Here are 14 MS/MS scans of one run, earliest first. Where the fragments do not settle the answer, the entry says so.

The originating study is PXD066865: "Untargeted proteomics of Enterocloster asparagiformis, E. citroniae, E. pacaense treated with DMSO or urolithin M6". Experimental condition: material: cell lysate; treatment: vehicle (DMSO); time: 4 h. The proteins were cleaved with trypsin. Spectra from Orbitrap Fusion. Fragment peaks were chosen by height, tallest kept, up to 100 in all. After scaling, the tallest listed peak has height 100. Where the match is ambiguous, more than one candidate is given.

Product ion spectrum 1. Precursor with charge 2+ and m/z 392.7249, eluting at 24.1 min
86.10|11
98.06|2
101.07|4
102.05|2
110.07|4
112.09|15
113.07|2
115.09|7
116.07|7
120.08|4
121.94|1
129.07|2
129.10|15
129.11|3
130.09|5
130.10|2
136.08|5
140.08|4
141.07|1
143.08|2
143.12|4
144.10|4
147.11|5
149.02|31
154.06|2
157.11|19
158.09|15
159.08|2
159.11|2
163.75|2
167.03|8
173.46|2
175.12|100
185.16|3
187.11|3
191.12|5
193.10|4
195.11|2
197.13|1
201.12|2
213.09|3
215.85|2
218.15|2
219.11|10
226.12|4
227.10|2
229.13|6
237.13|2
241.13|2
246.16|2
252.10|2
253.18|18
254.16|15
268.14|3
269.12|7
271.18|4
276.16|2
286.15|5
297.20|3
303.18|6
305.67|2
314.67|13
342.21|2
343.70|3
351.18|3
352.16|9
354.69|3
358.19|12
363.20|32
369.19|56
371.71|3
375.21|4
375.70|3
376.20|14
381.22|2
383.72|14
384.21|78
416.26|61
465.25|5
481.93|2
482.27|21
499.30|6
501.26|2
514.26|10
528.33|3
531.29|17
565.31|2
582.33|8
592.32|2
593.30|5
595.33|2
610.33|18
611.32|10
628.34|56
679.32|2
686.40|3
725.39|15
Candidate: no confident match

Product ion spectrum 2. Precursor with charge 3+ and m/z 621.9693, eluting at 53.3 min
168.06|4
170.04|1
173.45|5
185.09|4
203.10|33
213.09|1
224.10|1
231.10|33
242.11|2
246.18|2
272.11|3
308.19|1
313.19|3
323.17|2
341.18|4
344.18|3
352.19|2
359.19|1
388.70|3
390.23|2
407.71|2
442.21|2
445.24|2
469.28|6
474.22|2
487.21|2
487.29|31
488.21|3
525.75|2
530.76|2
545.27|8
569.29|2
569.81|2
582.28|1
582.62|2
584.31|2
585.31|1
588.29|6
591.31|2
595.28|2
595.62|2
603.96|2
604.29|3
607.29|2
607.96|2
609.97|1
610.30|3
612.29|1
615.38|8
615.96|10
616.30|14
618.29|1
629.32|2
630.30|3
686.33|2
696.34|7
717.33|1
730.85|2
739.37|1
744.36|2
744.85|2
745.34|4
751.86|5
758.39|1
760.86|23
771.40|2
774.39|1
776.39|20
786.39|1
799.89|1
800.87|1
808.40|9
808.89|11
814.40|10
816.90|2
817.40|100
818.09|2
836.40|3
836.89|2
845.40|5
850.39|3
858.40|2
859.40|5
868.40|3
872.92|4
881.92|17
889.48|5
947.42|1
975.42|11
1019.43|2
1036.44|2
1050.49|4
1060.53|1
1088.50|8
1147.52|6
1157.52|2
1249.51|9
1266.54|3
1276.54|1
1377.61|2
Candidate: TEIERGQC[+58.0055]LC[+58.0055]KPGSVK, probability 0.90
Fragment matches: y2 (246.18); y4 (390.23); y5 (487.29); y6 (615.38); y6^2 (308.19); y7 (776.39); y7^2 (388.70); y8 (889.48); y8^2 (445.24); y9 (1050.49); y9^2 (525.75); y11^2 (618.29); y12^2 (696.34); y13^2 (760.86); y14^2 (817.40); y14^3 (545.27); y15^2 (881.92); y15^3 (588.29); b2 (231.10); b3 (344.18); b5 (629.32); b7 (814.40); b7^2 (407.71); b8 (975.42); b8^2 (488.21); b9 (1088.50); b10 (1249.51); b11 (1377.61); b15^2 (859.40); y5-18 (469.28); y7-18 (758.39); y13-18^2 (751.86); y14-18^2 (808.40); y14-17^2 (808.89); y15-18^2 (872.92); b2-18 (213.09); b15-18^2 (850.39); a2 (203.10); a8 (947.42); precursor-18^3 (615.96); precursor-17^3 (616.30); internal PGS-18 (224.10); internal PGS (242.11); internal PGSV (341.18)

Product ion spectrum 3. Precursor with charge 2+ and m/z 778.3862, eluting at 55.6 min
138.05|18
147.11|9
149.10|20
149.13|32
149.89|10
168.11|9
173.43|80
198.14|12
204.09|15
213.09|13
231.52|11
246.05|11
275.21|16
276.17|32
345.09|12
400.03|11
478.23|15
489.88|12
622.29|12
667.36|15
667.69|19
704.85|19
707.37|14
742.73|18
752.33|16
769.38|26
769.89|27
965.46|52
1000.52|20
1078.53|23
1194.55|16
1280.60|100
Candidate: FKSDITIEC[+58.0055]GEKK, probability 0.90
Fragment matches: y1 (147.11); y2 (275.21); y5 (622.29); y8 (965.46); y9 (1078.53); y11 (1280.60); y12^2 (704.85); b2 (276.17); b4 (478.23); precursor-18^2 (769.38); precursor-17^2 (769.89)

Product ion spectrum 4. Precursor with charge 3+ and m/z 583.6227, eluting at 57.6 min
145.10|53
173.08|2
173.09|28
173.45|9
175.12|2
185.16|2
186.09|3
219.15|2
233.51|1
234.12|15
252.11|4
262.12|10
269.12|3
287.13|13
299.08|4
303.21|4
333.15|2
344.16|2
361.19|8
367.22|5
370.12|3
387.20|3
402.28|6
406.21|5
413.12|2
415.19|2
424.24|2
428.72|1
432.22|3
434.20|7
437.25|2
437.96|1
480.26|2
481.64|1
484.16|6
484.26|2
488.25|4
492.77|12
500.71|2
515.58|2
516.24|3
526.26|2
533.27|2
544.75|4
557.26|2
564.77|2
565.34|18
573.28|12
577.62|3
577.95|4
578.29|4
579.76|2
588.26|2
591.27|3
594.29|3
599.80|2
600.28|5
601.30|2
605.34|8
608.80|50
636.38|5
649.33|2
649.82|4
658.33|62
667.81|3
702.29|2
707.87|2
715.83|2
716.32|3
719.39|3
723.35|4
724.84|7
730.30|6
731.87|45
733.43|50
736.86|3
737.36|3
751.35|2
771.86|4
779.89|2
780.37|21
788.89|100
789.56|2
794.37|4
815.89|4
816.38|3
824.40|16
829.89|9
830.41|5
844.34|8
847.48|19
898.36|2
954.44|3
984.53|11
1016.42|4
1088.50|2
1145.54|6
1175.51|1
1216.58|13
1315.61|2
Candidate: TANFVAC[+58.0055]HNPAYVRK, probability 0.90
Fragment matches: y2 (303.21); y3 (402.28); y4 (565.34); y5 (636.38); y6 (733.43); y6^2 (367.22); y7 (847.48); y7^2 (424.24); y8 (984.53); y8^2 (492.77); y9 (1145.54); y9^2 (573.28); y10 (1216.58); y10^2 (608.80); y11^2 (658.33); y12^2 (731.87); y12^3 (488.25); y13^2 (788.89); y14^2 (824.40); b2 (173.09); b3 (287.13); b4 (434.20); b5 (533.27); b9 (1016.42); y8-17^2 (484.26); y10-17^2 (600.28); y11-17^2 (649.82); y12-17^2 (723.35); y13-17^2 (780.37); y14-17^2 (815.89); b3-18 (269.12); b5-17 (516.24); a2 (145.10); a4 (406.21); precursor-18^3 (577.62); precursor-17^3 (577.95); internal AN (186.09); internal NF-28 (234.12); internal HN (252.11); internal NF (262.12); internal C[+58.0055]H (299.08); internal ANF (333.15); internal NFV (361.19); internal AC[+58.0055]H (370.12); internal C[+58.0055]HN (413.12); internal AC[+58.0055]HN (484.16)

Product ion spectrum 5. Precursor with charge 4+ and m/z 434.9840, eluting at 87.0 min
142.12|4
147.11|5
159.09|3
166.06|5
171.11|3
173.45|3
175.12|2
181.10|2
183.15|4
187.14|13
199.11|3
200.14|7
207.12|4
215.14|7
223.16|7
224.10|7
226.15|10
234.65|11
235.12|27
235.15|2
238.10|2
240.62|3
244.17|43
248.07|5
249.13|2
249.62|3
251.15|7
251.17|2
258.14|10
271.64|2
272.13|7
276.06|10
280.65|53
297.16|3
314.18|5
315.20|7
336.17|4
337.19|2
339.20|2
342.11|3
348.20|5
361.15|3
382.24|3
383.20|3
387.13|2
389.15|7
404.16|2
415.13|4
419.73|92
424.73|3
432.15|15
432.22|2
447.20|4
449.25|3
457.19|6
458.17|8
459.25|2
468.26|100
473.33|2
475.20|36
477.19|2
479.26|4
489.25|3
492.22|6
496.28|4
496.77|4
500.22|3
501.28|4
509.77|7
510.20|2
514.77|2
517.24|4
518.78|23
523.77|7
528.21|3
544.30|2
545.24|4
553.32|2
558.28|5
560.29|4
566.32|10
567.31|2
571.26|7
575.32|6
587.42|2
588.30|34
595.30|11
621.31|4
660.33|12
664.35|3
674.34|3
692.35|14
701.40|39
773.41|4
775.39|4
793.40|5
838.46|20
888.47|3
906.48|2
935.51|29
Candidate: AKNC[+58.0055]IITPHISWAPK, probability 0.90
Fragment matches: y1 (147.11); y2 (244.17); y3 (315.20); y4 (501.28); y6 (701.40); y7 (838.46); y7^2 (419.73); y8 (935.51); y8^2 (468.26); y9^2 (518.78); y10^2 (575.32); b2 (200.14); b3 (314.18); b4 (475.20); b4^2 (238.10); y2-18 (226.15); y8-18^2 (459.25); y9-18^2 (509.77); y10-18^2 (566.32); b3-17 (297.16); b4-18 (457.19); b4-17 (458.17); b5-17 (571.26); a4 (447.20); internal TP-28 (171.11); internal TP-18 (181.10); internal IT-28 (187.14); internal TP (199.11); internal PH-28 (207.12); internal IT (215.14); internal HI-28 (223.16); internal PH (235.12); internal NC[+58.0055]-28 (248.07); internal HI (251.15); internal NC[+58.0055] (276.06); internal TPH (336.17); internal PHI (348.20); internal NC[+58.0055]I (389.15); internal KNC[+58.0055] (404.16); internal ITPH (449.25); internal KNC[+58.0055]I (517.24); internal PHISW (621.31); internal PHISWA (692.35); imm(W) (159.09)

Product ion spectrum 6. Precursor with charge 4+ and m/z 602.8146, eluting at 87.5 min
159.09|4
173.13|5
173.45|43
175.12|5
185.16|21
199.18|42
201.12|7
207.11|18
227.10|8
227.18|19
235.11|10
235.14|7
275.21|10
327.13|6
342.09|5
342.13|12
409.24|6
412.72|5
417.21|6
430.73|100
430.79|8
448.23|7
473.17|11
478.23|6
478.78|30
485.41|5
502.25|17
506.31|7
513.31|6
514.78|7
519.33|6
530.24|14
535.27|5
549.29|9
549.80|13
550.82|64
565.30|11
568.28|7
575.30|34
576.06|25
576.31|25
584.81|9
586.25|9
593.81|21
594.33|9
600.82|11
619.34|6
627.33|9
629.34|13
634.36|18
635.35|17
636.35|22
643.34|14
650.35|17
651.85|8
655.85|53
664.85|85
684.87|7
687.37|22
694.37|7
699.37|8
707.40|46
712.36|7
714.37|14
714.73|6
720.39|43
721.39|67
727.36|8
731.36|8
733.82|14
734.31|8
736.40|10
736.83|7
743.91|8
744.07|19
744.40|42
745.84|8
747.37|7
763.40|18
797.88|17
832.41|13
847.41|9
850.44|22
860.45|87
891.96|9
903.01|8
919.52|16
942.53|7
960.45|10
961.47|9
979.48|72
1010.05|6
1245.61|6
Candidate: unknown
Seems to contain ions of: LIENTEAFIR/2 at m/z 603.33, with y1 (175.12); b2 (227.18); y4 (506.31); y5 (635.35); y6 (736.40); y7 (850.44); y8 (979.48)

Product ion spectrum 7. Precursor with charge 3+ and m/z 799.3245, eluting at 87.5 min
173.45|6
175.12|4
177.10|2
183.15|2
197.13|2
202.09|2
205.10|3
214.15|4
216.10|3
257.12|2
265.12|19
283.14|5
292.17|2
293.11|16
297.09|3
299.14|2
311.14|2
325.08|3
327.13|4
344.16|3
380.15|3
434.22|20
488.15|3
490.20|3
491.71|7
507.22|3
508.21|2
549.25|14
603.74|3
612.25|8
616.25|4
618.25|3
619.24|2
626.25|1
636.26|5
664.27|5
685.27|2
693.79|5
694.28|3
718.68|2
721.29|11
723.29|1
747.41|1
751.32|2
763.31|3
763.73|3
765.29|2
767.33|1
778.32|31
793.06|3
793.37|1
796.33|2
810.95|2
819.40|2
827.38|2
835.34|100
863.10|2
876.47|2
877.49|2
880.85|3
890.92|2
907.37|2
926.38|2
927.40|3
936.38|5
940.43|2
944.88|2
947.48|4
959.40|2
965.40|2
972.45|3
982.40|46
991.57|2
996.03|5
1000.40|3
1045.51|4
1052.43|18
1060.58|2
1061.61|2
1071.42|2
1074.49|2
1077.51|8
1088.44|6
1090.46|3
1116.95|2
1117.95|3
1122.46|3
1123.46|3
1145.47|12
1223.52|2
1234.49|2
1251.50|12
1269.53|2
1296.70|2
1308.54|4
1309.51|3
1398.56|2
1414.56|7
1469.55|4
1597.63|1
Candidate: YESQQYKC[+58.0055]YYFGGGDDGAMR, probability 0.90
Fragment matches: y1 (175.12); y4 (434.22); y5 (549.25); y6 (664.27); y7 (721.29); y8 (778.32); y9 (835.34); y10 (982.40); y10^2 (491.71); y11 (1145.47); y12 (1308.54); y13 (1469.55); y14 (1597.63); y15^2 (880.85); y16^2 (944.88); y18^2 (1052.43); y19^2 (1116.95); b2 (293.11); b3 (380.15); b4 (508.21); b5 (636.26); b8 (1088.44); b9 (1251.50); b9^2 (626.25); b10 (1414.56); y16-17^2 (936.38); y17-17^2 (1000.40); b4-18 (490.20); b5-18 (618.25); b5-17 (619.24); b8-17 (1071.42); a2 (265.12); internal FG-28 (177.10); internal FG (205.10); internal SQ (216.10); internal QQ (257.12); internal YF-28 (283.14); internal YK (292.17); internal C[+58.0055]Y-28 (297.09); internal YY-28 (299.14); internal YF (311.14); internal C[+58.0055]Y (325.08); internal YY (327.13); internal SQQ (344.16); internal C[+58.0055]YY (488.15); internal SQQY (507.22); internal YKC[+58.0055]Y (616.25)

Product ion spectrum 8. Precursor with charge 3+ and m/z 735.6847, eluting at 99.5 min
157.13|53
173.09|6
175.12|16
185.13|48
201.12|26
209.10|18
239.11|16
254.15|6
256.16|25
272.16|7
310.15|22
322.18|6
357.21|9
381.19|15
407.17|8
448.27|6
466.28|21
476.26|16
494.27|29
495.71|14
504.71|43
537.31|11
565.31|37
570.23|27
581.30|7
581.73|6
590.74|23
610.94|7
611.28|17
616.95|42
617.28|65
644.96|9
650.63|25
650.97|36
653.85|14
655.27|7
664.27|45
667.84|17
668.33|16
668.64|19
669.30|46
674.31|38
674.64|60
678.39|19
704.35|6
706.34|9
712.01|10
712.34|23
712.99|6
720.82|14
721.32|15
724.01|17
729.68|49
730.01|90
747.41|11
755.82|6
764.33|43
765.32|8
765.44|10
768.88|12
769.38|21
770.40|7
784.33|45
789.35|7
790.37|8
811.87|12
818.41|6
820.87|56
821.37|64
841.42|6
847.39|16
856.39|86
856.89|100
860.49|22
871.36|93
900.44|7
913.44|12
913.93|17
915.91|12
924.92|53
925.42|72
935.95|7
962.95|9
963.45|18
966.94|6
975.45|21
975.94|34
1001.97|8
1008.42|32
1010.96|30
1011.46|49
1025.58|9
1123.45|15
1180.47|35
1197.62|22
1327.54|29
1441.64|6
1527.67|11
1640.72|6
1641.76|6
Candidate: ALATHALSIFGDHSDVYAC[+58.0055]R, probability 0.90
Fragment matches: y1 (175.12); y3 (407.17); y4 (570.23); y5 (669.30); y6 (784.33); y7 (871.36); y8 (1008.42); y8^2 (504.71); y9 (1123.45); y10 (1180.47); y10^2 (590.74); y11 (1327.54); y11^2 (664.27); y12^2 (720.82); y13 (1527.67); y13^2 (764.33); y14 (1640.72); y14^2 (820.87); y15^2 (856.39); y16^2 (924.92); y17^2 (975.45); y17^3 (650.63); y18^2 (1010.96); y18^3 (674.31); y19^3 (712.01); b2 (185.13); b3 (256.16); b4 (357.21); b5 (494.27); b6 (565.31); b7 (678.39); b10 (1025.58); b12 (1197.62); b13^2 (667.84); b15^2 (768.88); b16^2 (818.41); y8-18^2 (495.71); y10-18^2 (581.73); y11-18^2 (655.27); y13-17^2 (755.82); y14-18^2 (811.87); y15-18^2 (847.39); y16-18^2 (915.91); b5-18 (476.26); b8-18 (747.41); b9-18 (860.49); a2 (157.13); a5 (466.28); a6 (537.31); precursor-18^3 (729.68); precursor-17^3 (730.01); internal AT (173.09); internal LS (201.12); internal HA (209.10); internal TH (239.11); internal ALS-18 (254.15); internal ALS (272.16); internal ATH (310.15); internal ATHA (381.19); y17^3 13C (650.97); y18^3 13C (674.64); y19^3 13C (712.34); y12^2 13C (721.32); b15^2 13C (769.38); y14^2 13C (821.37); y15^2 13C (856.89); y16^2 13C (925.42); y17^2 13C (975.94); y18^2 13C (1011.46)

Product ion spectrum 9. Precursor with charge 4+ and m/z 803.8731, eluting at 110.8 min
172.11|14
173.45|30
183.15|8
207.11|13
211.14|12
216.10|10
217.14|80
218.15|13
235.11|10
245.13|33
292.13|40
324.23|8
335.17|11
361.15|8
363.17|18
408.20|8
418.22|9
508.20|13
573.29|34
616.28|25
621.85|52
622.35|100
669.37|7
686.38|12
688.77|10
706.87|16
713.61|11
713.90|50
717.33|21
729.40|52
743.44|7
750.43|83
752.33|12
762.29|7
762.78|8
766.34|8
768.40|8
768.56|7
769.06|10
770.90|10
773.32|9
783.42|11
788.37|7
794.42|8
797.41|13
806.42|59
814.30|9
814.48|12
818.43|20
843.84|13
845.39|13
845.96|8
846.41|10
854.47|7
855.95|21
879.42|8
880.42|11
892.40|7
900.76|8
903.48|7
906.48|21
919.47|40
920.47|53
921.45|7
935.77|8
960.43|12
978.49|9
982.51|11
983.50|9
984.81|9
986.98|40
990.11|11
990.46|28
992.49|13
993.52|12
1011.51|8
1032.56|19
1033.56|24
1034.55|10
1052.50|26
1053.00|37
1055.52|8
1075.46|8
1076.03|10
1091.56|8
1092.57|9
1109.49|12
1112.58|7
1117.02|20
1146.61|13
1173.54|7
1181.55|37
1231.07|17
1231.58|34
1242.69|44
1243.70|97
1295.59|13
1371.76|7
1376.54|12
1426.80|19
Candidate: MIYSQEVEEMC[+58.0055]TVAQGVHHGAAPIPEEAK, probability 0.90
Fragment matches: y2 (218.15); y5 (573.29); y6 (686.38); y7 (783.42); y8 (854.47); y10 (982.51); y14^2 (706.87); y15^2 (770.90); y16^2 (806.42); y17^2 (855.95); y18^2 (906.48); y19^2 (986.98); y20^2 (1052.50); y21^2 (1117.02); y22^2 (1181.55); y23^2 (1231.07); y24^2 (1295.59); y26^3 (935.77); y27^3 (990.11); b2 (245.13); b3 (408.20); b6 (752.33); b9 (1109.49); y6-17^2 (335.17); y16-18^2 (797.41); y19-17^2 (978.49); a2 (217.14); internal YSQE (508.20); y20^2 13C (1053.00); y23^2 13C (1231.58)

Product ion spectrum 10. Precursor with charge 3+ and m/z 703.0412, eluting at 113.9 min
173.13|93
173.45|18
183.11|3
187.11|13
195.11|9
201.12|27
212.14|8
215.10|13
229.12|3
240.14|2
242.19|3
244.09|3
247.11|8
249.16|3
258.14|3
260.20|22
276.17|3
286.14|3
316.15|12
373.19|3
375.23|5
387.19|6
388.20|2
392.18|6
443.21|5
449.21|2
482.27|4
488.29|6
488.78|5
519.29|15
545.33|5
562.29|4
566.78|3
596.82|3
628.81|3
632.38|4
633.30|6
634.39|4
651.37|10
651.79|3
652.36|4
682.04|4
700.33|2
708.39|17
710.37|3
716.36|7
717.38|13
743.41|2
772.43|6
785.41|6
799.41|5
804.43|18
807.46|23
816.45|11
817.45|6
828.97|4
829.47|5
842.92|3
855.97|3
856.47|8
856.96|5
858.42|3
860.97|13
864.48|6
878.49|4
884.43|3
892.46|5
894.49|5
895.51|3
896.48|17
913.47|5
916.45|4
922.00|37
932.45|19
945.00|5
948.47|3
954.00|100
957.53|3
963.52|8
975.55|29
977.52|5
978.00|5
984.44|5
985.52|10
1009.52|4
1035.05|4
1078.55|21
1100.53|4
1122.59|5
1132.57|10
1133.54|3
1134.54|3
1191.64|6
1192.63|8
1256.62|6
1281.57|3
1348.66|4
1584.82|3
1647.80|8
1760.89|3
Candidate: TVDALSRLEM(+15.99)PAGVYIDIK, probability 0.98
PTMs: oxidation on M10; Molecular formula: C93H155N23O30S
Fragment matches: y2 (260.20); y3 (375.23); y5 (651.37); y7 (807.46); y8 (878.49); y9 (975.55); y10 (1122.59); y14^2 (804.43); y15^2 (860.97); y16^2 (896.48); y17^2 (954.00); b2 (201.12); b3 (316.15); b4 (387.19); b7 (743.41); b10 (1132.57); b10^2 (566.78); y2-18 (242.19); y14-64^2 (772.43); y15-64^2 (828.97); y16-64^2 (864.48); y17-64^2 (922.00); y17-18^2 (945.00); b2-18 (183.11); a2 (173.13); internal ID (229.12); internal VDA (286.14); internal YID (392.18); y15-64^2 13C (829.47)
Another precursor seems to contribute: DVIDFVNNIQTK/2 at m/z 703.37, with b2 (215.10); b4 (443.21); y6 (717.38); y7 (816.45); y8 (963.52); y9 (1078.55); y10 (1191.64)

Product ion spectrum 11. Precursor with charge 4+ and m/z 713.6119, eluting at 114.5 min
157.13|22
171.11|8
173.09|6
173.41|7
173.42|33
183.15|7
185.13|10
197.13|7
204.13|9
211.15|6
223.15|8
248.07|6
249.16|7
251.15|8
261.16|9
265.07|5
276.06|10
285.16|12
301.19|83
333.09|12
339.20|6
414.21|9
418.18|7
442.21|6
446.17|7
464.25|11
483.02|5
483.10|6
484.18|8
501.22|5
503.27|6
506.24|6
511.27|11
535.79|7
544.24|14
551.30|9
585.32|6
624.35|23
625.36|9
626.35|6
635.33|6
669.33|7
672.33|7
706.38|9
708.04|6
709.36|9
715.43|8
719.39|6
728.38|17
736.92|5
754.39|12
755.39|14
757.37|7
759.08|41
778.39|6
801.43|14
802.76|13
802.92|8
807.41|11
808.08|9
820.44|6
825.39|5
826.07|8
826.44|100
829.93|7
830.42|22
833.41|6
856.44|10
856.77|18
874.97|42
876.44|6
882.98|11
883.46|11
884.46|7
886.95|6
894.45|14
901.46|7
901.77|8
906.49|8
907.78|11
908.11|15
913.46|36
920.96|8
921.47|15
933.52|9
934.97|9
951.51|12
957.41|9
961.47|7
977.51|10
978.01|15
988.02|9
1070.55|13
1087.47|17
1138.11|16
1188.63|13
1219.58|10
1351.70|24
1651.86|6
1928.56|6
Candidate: LGNC[+58.0055]MPLYHIPVGTQVHNIELYPGK, probability 0.90
Fragment matches: y2 (204.13); y3 (301.19); y4 (464.25); y6 (706.38); y8 (933.52); y9 (1070.55); y9^2 (535.79); y10^2 (585.32); y13^2 (728.38); y15 (1651.86); y15^2 (826.44); y15^3 (551.30); y16^2 (882.98); y17^2 (951.51); y20^2 (1138.11); y20^3 (759.08); y21^3 (802.76); y23^3 (894.45); y24^3 (913.46); b2 (171.11); b3 (285.16); b4 (446.17); b9 (1087.47); b9^2 (544.24); y13-18^2 (719.39); a4 (418.18); precursor-17^4 (709.36); internal PL-28 (183.15); internal PV (197.13); internal PL (211.15); internal HI-28 (223.15); internal NC[+58.0055]-28 (248.07); internal HI (251.15); internal NC[+58.0055] (276.06); internal GNC[+58.0055] (333.09); internal LYH (414.21); internal PLYHI (624.35)

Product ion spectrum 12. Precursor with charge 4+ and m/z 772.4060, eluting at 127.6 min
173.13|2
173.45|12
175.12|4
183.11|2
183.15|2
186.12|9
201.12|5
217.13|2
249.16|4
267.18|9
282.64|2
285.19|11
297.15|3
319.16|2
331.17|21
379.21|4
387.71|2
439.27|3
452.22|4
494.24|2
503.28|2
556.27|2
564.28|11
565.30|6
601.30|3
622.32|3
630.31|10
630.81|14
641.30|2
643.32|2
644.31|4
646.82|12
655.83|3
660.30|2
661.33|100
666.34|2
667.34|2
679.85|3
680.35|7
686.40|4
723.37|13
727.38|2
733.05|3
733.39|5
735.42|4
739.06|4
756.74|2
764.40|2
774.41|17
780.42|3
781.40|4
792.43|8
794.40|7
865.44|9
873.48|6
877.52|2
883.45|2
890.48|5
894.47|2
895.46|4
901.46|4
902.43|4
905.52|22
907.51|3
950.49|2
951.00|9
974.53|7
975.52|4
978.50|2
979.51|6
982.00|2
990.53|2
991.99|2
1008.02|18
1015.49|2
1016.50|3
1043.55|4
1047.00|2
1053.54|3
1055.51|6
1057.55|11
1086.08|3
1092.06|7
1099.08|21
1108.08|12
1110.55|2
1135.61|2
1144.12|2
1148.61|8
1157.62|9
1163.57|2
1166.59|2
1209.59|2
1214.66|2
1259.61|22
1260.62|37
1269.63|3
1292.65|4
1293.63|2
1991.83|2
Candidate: no reliable match

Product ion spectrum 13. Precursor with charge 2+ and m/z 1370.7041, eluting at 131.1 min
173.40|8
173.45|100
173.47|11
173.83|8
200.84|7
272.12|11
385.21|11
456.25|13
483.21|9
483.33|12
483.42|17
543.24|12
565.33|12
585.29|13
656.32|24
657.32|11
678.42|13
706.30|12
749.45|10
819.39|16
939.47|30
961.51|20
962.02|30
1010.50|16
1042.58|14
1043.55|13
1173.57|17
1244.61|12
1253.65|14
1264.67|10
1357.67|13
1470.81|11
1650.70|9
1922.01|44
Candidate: AIAEAEAYPGPSLIIAYAPC[+58.0055]INHGIK, probability 0.90
Fragment matches: y8 (939.47); y9 (1010.50); y10 (1173.57); y11 (1244.61); y18 (1922.01); y18^2 (961.51); b4 (385.21); b5 (456.25); b6 (585.29); b7 (656.32); b8 (819.39); internal AEA (272.12); internal PGPSLI (565.33); y18^2 13C (962.02)

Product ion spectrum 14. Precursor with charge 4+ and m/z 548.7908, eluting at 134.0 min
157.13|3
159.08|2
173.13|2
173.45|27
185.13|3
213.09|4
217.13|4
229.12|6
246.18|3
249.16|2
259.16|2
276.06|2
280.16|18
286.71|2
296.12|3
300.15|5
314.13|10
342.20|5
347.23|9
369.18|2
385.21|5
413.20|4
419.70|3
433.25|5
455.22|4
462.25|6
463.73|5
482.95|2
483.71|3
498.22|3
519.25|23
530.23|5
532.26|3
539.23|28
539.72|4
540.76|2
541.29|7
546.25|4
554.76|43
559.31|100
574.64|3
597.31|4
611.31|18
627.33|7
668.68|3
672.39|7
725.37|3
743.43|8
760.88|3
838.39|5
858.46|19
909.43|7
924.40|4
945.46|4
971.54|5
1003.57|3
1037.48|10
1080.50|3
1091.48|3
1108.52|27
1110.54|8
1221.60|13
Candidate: LYRPFC[+58.0055]AQALIDAIPDTVK, probability 0.90
Fragment matches: y2 (246.18); y3 (347.23); y4 (462.25); y5 (559.31); y5^2 (280.16); y6 (672.39); y7 (743.43); y8 (858.46); y9 (971.54); b3 (433.25); b3^2 (217.13); b6 (838.39); b6^2 (419.70); b7 (909.43); b7^2 (455.22); b8 (1037.48); b8^2 (519.25); b9 (1108.52); b9^2 (554.76); b10 (1221.60); b10^2 (611.31); b12^2 (725.37); b13^2 (760.88); y5-18 (541.29); b9-17 (1091.48); b9-17^2 (546.25); a2 (249.16); internal AL-28 (157.13); internal AL (185.13); internal PD (213.09); internal ID (229.12); internal PDT-18 (296.12); internal IDA (300.15); internal PDT (314.13); internal LID (342.20)